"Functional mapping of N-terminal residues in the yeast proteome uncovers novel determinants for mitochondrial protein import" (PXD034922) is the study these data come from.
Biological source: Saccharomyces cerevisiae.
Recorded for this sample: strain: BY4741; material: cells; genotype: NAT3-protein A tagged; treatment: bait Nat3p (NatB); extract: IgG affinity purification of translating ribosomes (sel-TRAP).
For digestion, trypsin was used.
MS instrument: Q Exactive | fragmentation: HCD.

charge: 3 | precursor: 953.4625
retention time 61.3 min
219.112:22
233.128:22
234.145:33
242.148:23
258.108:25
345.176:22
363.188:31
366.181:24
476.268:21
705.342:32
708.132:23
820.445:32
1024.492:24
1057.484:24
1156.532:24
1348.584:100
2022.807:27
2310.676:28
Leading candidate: EQVSLQQEDVLQIGNNDDEVEIESK
Est. probability: 90%
Modifications: none
Elemental formula: C118H192N32O50
Theoretical neutral mass: 2857.3465 Da
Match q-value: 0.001
Source protein: rRNA-processing protein FCF2 (FCF2, Q12035)
Residues: 27-51
Order taken from the database: E1-Q2, V3-D9, L11-I13, G14-E21, S24-K25
Explained peaks: 234.145: y2 | 242.148: internal-LQ | 258.108: b2 | 345.176: y3-H2O | 363.188: y3 | 476.268: y4 | 1057.484: b9 | 1156.532: b10 | 1348.584: y12